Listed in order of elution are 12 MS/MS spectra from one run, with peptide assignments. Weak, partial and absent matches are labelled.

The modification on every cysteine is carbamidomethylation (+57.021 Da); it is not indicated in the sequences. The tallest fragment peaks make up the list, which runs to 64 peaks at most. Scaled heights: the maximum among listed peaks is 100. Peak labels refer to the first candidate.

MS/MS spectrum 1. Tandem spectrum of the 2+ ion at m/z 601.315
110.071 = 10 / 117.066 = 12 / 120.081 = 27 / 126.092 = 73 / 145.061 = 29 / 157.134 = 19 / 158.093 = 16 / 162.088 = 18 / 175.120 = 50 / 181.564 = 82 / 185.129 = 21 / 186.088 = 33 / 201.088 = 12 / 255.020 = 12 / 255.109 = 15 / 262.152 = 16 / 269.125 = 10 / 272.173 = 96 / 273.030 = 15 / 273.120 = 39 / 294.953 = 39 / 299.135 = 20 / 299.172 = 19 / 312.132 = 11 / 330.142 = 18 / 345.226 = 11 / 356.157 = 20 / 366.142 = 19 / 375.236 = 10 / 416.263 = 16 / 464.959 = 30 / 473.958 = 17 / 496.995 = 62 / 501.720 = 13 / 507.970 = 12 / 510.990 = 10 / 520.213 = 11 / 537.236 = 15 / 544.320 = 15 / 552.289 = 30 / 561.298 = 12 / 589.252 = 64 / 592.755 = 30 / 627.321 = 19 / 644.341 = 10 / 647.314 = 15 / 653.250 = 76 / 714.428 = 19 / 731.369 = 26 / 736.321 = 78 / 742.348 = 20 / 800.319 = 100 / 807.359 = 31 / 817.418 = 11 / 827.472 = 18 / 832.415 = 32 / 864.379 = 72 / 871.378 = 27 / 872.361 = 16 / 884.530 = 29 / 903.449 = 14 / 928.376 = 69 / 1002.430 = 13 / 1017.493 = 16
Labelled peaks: imm. K(ac)-17 at 126.09, a2 at 157.13, y1-17 at 158.09, y1 at 175.12, b2 at 185.13, y2 at 272.17, b3 at 299.17, y5 at 644.34, y6 at 731.37, y7 at 832.42, y8 at 903.45, y9 at 1017.49
Match: IANATSSK(+42.01)DPR
P(correct): 0.99
Close rivals: none

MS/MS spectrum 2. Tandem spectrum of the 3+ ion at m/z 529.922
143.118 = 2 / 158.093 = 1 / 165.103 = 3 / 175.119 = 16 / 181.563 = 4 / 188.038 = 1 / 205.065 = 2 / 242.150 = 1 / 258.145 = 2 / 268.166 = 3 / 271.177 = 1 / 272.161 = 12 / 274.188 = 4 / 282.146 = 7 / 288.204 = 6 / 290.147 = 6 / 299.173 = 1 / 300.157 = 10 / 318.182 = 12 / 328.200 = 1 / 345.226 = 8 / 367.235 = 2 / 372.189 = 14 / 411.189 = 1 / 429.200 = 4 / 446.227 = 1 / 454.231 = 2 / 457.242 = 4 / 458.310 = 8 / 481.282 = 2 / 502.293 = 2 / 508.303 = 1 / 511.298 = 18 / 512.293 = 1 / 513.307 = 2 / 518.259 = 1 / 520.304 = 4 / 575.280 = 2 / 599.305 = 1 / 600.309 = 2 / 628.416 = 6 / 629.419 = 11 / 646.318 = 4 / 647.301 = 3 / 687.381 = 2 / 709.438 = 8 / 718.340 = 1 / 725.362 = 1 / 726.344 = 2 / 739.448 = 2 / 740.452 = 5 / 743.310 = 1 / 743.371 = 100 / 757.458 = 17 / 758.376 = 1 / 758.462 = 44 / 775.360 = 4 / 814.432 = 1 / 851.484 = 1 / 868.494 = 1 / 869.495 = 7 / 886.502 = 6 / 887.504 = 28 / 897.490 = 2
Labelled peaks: imm. K(ac) at 143.12, y1-17 at 158.09, y1 at 175.12, b2 at 205.07, y2 at 274.19, y3-17 at 372.19, y4 at 518.26, y5 at 647.30, y6 at 718.34, y7 at 775.36
Match: GM(+15.99)PK(+42.01)VNQGAEEDVR
P(correct): 0.90
Close rivals: none

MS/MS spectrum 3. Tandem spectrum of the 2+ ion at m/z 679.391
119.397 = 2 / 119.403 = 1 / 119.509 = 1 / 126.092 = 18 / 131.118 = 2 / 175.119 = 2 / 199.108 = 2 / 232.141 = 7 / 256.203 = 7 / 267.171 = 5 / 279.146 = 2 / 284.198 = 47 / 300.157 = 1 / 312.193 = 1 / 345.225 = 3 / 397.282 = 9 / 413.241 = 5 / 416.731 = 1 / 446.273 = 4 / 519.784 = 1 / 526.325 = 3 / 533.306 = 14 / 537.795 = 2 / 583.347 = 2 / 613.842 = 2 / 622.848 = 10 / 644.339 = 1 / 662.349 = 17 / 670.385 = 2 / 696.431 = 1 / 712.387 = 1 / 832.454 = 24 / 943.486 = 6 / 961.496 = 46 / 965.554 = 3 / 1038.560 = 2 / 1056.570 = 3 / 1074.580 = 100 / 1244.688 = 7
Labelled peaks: imm. K(ac)-17 at 126.09, y1 at 175.12, y2 at 232.14, a2 at 256.20, b2-17 at 267.17, b2 at 284.20, int(EK(+42.01)) at 300.16, y3 at 345.23, b3 at 397.28, b6^2 at 413.24, y7^2 at 416.73, y4 at 446.27, b4 at 526.33, y5 at 533.31, y9^2 at 537.80, int(K(+42.01)LEK(+42.01)) at 583.35, y10-18^2 at 613.84, y10^2 at 622.85, y6-18 at 644.34, y6 at 662.35, p-18^2 at 670.39, b5 at 696.43, y7 at 832.45, y8-18 at 943.49, y8 at 961.50, y9-18 at 1056.57, y9 at 1074.58, y10 at 1244.69
Match: IK(+42.01)LEK(+42.01)ESTLGR
P(correct): 0.90
Close rivals: none

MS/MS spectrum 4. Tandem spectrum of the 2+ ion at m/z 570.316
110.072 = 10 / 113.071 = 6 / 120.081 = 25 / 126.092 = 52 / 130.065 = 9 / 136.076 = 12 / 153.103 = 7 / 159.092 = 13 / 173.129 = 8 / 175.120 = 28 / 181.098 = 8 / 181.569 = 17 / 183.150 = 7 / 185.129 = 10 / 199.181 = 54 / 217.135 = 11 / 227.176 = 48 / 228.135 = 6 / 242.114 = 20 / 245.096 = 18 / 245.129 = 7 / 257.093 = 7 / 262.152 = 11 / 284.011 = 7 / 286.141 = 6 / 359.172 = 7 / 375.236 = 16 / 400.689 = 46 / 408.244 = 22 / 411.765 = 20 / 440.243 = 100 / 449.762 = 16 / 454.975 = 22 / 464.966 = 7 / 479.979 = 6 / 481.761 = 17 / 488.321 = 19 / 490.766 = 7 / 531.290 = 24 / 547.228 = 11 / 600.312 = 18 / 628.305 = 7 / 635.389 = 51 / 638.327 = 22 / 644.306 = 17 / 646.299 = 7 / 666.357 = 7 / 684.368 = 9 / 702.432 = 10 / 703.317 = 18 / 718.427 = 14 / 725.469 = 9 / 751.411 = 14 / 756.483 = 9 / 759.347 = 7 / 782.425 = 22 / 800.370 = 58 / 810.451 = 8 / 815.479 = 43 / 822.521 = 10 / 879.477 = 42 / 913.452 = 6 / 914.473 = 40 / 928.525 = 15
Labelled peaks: imm. H at 110.07, imm. Y at 136.08, a2 at 199.18, b2 at 227.18, y8^2 at 400.69, y5 at 547.23, y6 at 646.30, y7 at 703.32, y8 at 800.37, y9 at 913.45
Match: LILPGVGNYGH
P(correct): 0.99
Close rivals: none

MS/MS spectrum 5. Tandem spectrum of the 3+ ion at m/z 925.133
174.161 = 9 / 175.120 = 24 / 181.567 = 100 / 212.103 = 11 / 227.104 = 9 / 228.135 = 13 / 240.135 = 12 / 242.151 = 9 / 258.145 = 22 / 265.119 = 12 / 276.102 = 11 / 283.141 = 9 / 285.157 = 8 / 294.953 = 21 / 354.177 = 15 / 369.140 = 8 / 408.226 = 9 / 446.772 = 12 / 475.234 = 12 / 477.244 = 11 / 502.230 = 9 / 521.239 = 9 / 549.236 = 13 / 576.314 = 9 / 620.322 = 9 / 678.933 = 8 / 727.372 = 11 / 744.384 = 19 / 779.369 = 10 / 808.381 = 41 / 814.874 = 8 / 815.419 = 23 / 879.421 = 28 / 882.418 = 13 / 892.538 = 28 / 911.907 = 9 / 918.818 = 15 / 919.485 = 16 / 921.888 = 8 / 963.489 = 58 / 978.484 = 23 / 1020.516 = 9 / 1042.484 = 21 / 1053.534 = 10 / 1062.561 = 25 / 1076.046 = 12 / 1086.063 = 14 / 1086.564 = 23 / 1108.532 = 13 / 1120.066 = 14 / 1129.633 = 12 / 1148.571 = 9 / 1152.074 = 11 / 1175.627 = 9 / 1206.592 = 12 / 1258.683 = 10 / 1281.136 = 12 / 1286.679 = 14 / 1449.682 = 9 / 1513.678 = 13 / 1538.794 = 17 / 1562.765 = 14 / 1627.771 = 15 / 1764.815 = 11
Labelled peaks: y1 at 175.12, b4-18 at 283.14, y5 at 620.32, y7-64 at 744.38, y7 at 808.38, y8-64 at 815.42, y8 at 879.42, y15^2 at 882.42, y9-64 at 978.48, y9 at 1042.48, y20-64^2 at 1120.07, y20^2 at 1152.07, y11-64 at 1206.59, y13-64 at 1449.68, y13 at 1513.68, y14-64 at 1562.77
Match: GGVSK(+42.01)AQK(+42.01)GLHLNEDIYAGMNAM(+15.99)LR
P(correct): 0.40
Close rivals: something else, 0.60

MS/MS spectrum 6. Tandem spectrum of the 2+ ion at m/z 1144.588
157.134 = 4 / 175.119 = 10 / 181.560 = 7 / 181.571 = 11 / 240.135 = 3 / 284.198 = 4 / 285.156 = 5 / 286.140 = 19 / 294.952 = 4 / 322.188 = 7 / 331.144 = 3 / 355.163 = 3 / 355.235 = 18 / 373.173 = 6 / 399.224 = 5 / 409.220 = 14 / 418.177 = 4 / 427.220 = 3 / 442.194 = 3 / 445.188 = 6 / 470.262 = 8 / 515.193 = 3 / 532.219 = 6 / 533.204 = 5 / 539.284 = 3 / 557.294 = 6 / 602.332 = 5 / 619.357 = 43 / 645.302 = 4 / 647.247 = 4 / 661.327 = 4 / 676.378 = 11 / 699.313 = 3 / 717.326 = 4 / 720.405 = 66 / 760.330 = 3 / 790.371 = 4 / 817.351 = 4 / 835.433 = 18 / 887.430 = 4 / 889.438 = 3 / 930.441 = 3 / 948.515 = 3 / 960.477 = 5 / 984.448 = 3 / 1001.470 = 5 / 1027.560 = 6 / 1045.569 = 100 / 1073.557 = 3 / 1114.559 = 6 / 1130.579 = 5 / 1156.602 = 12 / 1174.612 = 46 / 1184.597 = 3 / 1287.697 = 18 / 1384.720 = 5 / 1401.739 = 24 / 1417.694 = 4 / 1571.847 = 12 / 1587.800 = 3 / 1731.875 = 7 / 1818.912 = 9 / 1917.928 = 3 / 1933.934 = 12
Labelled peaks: a2 at 157.13, y1 at 175.12, int(LK(+42.01)) at 284.20, int(K(+42.01)N) at 285.16, int(K(+42.01)D) at 286.14, y2 at 322.19, int(CK(+42.01)) at 331.14, int(K(+42.01)DS-18) at 355.16, b3 at 355.24, int(K(+42.01)DS) at 373.17, int(LK(+42.01)D) at 399.22, y3 at 409.22, int(SCK(+42.01)) at 418.18, int(PIDT) at 427.22, int(CK(+42.01)N) at 445.19, b4 at 470.26, int(SCK(+42.01)N) at 532.22, int(K(+42.01)DSC) at 533.20, b5-18 at 539.28, b5 at 557.29, y5-17 at 602.33, y5 at 619.36, b6-18 at 699.31, b6 at 717.33, y6 at 720.41, y7 at 835.43, b7 at 887.43, y8 at 948.52, b8-17 at 984.45, b8 at 1001.47, y9-18 at 1027.56, y9 at 1045.57, b9 at 1114.56, y10-18 at 1156.60, y10 at 1174.61, y11 at 1287.70, y12-17 at 1384.72, y12 at 1401.74, y13 at 1571.85, y14 at 1731.88, y15 at 1818.91, y16 at 1933.93
Match: ALK(+42.01)DSCK(+42.01)NIEPIDTPISFR
P(correct): 0.90
Close rivals: none

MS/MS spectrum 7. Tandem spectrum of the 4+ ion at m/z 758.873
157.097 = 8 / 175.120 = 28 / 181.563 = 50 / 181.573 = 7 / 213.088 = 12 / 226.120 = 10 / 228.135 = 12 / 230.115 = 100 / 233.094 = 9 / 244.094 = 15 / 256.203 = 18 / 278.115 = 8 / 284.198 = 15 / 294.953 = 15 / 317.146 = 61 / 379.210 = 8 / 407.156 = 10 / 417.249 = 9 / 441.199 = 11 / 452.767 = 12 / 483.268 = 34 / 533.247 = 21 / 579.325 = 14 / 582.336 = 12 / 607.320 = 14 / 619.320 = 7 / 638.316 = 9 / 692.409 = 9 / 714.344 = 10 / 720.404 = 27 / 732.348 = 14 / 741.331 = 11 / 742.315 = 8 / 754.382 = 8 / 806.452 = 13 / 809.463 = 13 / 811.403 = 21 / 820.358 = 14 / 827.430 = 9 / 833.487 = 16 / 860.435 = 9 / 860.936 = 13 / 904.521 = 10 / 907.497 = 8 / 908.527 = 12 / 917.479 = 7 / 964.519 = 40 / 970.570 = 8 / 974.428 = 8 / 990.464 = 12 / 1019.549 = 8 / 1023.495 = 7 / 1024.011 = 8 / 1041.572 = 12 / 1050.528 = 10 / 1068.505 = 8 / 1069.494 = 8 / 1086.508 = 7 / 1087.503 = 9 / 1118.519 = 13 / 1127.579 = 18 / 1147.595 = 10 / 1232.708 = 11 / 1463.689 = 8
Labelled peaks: y1 at 175.12, b2 at 278.12, b3 at 407.16, y12^2 at 732.35, y6 at 820.36, y7 at 990.46, y9 at 1118.52, y12 at 1463.69
Match: YNEIQGWDHLSLLPTFGAK(+42.01)DYETHR
P(correct): 0.90
Close rivals: none

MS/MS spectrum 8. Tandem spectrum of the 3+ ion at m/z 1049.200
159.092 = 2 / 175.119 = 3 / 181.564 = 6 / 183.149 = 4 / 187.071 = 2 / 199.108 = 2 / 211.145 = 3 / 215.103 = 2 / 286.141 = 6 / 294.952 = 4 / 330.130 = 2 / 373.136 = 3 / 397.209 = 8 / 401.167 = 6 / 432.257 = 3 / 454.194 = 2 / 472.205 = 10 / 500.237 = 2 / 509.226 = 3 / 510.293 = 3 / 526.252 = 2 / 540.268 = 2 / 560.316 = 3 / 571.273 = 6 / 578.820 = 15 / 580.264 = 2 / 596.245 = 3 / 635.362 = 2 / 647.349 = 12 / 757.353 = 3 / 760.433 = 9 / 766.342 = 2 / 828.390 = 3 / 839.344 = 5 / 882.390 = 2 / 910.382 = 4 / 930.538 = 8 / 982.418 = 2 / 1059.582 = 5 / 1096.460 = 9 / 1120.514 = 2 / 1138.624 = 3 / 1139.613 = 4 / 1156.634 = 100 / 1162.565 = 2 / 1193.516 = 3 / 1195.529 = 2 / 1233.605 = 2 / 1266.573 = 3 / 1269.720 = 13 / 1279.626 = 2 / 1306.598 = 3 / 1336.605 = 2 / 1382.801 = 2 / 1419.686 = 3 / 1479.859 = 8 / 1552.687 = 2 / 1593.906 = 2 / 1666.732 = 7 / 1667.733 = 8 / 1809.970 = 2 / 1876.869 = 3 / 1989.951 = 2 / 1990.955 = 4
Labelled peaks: imm. W at 159.09, y1 at 175.12, int(PL-28) at 183.15, b2 at 187.07, int(PL) at 211.15, int(DV) at 215.10, b3 at 286.14, int(DVD) at 330.13, int(PEK(+42.01)) at 397.21, b4 at 401.17, y3 at 432.26, b5-18 at 454.19, b5 at 472.21, int(LPEK(+42.01)) at 510.29, y4 at 560.32, b6 at 571.27, y9^2 at 578.82, y10^2 at 635.36, y5 at 647.35, b7 at 757.35, y6 at 760.43, b8 at 828.39, b17^2 at 882.39, y7 at 930.54, y8 at 1059.58, y9-18 at 1138.62, y9-17 at 1139.61, y9 at 1156.63, y10 at 1269.72, b13 at 1336.61, y11 at 1382.80, y12 at 1479.86, b15 at 1552.69, y13 at 1593.91, b16 at 1666.73, b16 13C at 1667.73, y15 at 1809.97, b18 at 1876.87, b19 at 1989.95, b19 13C at 1990.96
Match: ADVDAVWAGWGHASENPLLPEK(+42.01)LSQSK(+42.01)R
P(correct): 0.90
Close rivals: none

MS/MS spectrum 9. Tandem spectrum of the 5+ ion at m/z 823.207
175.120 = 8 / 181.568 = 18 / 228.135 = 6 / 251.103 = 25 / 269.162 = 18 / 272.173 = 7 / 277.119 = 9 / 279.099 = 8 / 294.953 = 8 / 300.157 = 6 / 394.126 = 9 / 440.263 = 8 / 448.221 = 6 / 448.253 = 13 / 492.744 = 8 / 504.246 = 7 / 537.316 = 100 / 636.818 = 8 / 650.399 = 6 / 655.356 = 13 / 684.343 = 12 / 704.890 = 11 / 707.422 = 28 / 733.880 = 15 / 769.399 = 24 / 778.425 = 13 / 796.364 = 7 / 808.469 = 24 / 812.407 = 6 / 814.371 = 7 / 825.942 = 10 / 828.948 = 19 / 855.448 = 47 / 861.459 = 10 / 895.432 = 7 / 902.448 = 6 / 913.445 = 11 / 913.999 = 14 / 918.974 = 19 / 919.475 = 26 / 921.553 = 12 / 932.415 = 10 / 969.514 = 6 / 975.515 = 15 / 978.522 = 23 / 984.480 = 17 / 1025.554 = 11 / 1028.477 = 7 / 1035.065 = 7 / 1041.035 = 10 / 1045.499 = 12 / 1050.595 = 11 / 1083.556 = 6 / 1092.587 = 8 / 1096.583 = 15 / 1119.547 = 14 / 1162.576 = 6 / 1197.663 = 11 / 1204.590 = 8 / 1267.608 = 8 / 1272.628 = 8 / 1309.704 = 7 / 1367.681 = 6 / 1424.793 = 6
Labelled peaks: y1 at 175.12, int(IDA) at 300.16, b7-18^2 at 448.22, b8^2 at 492.74, int(VFEQ) at 504.25, y12^2 at 684.34, y13^2 at 733.88, y14^2 at 769.40, b6-18 at 796.36, b6 at 814.37, y15^2 at 825.94, y16^2 at 861.46, b7-18 at 895.43, y8 at 902.45, b7 at 913.45, y17^2 at 918.97, y17^2 13C at 919.48, y18^2 at 975.52, b8 at 984.48, y19^2 at 1041.04, b9 at 1083.56, y21^2 at 1162.58, b34^3 at 1267.61, y12 at 1367.68
Match: EHFEK(+42.01)TVAVDSVFEQNEMIDAIAVTK(+42.01)GHGFEGVTHR
P(correct): 0.40
Close rivals: something else, 0.60

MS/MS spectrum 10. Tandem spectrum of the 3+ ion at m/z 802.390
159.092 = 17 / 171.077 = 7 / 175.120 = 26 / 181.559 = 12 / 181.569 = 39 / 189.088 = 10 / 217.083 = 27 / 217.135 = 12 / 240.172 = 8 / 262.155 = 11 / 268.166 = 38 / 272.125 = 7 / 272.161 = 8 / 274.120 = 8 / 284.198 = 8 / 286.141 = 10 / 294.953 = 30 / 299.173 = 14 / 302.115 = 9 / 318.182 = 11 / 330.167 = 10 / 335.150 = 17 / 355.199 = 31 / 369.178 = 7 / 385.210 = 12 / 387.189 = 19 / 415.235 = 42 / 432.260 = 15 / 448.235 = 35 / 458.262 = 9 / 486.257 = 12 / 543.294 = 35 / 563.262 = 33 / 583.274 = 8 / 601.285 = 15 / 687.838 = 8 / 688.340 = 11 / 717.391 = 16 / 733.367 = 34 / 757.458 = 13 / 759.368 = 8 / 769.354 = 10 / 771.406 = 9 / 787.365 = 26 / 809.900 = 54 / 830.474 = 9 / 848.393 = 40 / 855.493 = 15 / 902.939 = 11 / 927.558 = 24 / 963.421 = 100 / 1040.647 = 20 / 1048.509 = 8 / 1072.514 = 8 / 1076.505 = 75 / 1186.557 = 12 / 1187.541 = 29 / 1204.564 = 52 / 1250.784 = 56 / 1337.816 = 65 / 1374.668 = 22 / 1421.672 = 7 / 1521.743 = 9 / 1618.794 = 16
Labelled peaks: imm. W at 159.09, y1 at 175.12, a2 at 189.09, b2 at 217.08, int(GVD) at 272.13, int(DW-28) at 274.12, int(DK(+42.01)) at 286.14, int(K(+42.01)Q) at 299.17, int(DW) at 302.12, int(FK(+42.01)) at 318.18, b3 at 330.17, y2 at 335.15, b4-18 at 369.18, int(DIGV) at 385.21, b4 at 387.19, int(PFK(+42.01)) at 415.24, y3 at 448.24, a5 at 458.26, b5 at 486.26, int(PFK(+42.01)Q) at 543.29, y4 at 563.26, b6-18 at 583.27, b6 at 601.29, y10^2 at 687.84, y10^2 13C at 688.34, y5 at 733.37, a7 at 759.37, b7-18 at 769.35, int(PFK(+42.01)QLD) at 771.41, b7 at 787.37, y12^2 at 809.90, y6 at 848.39, y13^2 at 902.94, y7 at 963.42, y8 at 1076.51, y9-18 at 1186.56, y9-17 at 1187.54, y9 at 1204.56, y10 at 1374.67, y11 at 1521.74, y12 at 1618.79
Match: TDIGVDWPFK(+42.01)QLDDK(+42.01)DICR
P(correct): 0.90
Close rivals: none

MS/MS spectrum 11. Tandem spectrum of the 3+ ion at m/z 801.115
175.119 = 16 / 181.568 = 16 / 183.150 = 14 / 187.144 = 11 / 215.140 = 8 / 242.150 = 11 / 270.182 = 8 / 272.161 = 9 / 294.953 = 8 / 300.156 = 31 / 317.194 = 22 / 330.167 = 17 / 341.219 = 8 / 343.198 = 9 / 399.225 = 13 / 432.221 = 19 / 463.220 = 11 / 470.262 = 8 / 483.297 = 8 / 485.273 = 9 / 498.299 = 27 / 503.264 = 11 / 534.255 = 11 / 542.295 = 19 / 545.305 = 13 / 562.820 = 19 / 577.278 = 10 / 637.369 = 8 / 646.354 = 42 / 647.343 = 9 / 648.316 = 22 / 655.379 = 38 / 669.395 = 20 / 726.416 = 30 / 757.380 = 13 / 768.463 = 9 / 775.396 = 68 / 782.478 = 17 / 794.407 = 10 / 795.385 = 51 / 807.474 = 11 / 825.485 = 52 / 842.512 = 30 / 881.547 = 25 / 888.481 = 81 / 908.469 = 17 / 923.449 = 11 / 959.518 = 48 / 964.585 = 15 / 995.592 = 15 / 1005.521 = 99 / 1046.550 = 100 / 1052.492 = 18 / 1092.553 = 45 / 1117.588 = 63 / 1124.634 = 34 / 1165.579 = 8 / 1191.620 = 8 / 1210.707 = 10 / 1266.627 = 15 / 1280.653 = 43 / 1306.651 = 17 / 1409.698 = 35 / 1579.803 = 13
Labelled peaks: y1 at 175.12, b3 at 242.15, int(TID) at 330.17, int(GSK(+42.01)K(+42.01)) at 485.27, y8^2 at 503.26, y4 at 577.28, y5 at 648.32, b6 at 669.40, b7 at 782.48, y6 at 795.39, b8 at 881.55, y7 at 908.47, b9-18 at 964.59, y8 at 1005.52, y9 at 1092.55, y10 at 1191.62, b11 at 1210.71, y11 at 1306.65
Match: IAGSK(+42.01)K(+42.01)LVTIDVSPIFAECIR
P(correct): 0.85
Close rivals: something else, 0.15

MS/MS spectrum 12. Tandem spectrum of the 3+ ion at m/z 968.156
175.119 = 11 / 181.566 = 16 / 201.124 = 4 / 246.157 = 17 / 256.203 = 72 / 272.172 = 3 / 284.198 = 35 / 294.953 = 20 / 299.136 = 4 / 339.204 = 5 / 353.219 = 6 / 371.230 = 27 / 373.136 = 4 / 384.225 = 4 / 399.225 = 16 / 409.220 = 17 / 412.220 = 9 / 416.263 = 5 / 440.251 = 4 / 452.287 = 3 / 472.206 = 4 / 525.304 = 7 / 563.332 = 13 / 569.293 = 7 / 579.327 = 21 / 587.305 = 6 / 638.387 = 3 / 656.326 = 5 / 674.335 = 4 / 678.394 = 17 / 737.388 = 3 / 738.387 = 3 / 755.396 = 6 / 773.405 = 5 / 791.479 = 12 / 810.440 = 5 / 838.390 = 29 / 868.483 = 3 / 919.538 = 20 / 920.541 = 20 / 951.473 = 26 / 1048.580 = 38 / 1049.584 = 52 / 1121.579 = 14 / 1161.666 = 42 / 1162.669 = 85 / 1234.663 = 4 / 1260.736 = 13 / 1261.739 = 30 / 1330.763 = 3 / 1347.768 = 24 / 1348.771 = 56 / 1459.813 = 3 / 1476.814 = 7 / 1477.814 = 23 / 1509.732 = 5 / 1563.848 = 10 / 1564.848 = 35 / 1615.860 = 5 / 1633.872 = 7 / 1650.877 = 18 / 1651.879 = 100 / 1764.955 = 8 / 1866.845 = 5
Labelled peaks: y1 at 175.12, a2 at 201.12, y2 at 246.16, a3 at 371.23, b3 at 399.23, y4 at 416.26, y5 at 563.33, b7 at 810.44, y7 at 838.39, y8 at 951.47, y9 at 1121.58, y10 at 1234.66, y12 at 1509.73, y15 at 1866.85
Match: DLK(+42.01)PSNILINENCDLK(+42.01)ICDFGLAR
P(correct): 0.85
Close rivals: something else, 0.15

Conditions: Source species: Saccharomyces cerevisiae. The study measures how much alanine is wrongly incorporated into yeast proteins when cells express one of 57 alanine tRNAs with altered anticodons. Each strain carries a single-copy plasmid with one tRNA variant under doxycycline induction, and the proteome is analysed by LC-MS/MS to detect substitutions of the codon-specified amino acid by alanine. The sample: material: cells; medium: medium lacking leucine and uracil. Cleaved with trypsin. Fragmentation was carried out by HCD, with Orbitrap Eclipse as the instrument.